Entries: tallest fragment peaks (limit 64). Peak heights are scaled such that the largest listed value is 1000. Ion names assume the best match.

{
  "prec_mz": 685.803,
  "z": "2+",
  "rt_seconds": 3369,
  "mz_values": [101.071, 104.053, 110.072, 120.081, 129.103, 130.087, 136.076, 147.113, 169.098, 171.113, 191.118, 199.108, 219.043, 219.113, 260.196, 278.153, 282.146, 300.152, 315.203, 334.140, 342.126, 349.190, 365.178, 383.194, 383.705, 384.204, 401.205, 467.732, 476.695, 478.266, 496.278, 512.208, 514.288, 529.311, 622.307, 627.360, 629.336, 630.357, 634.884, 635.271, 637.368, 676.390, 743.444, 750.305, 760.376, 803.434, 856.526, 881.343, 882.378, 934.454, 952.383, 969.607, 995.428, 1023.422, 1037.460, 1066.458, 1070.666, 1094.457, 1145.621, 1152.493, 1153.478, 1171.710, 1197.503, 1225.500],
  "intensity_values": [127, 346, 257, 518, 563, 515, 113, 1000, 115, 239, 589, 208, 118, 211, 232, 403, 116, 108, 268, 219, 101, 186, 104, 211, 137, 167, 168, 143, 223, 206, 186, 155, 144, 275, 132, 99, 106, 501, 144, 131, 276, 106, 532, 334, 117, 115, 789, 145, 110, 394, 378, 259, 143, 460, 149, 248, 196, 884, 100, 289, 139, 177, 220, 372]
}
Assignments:
147.113: y1 +K
315.203: y3 +PA
478.266: y4 +Y
934.454: y8
467.732: y8 2+
1037.460: y9 +C
1152.493: y10 +D
219.113: b2 +AF
334.140: b3 +D
129.103: y1-H2O
130.087: y1-NH3
191.118: a2
120.081: imm. F
136.076: imm. Y
Proposed sequence: AFDCPETEYPAK
Confidence: 99%
PTMs: none
Chemical formula: C61H87N13O21S
Theoretical neutral mass: 1369.5860 Da
Backbone bonds with an ion: 6 of 11
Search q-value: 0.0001
Protein match: Nardilysin (Nrdc, Q8BHG1)
Order not shown by the fragments: A1-F2, P5-E8, P10-A11

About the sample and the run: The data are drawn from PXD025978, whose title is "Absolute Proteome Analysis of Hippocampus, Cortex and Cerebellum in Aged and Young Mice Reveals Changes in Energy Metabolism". This sample is of Mus musculus origin. Sample conditions: strain: C57BL/10J; extract: SDS lysate, MED FASP LysC and trypsin digest. The peptides come from proteins digested with trypsin. The spectra come from Q Exactive HF, and fragmentation was by HCD.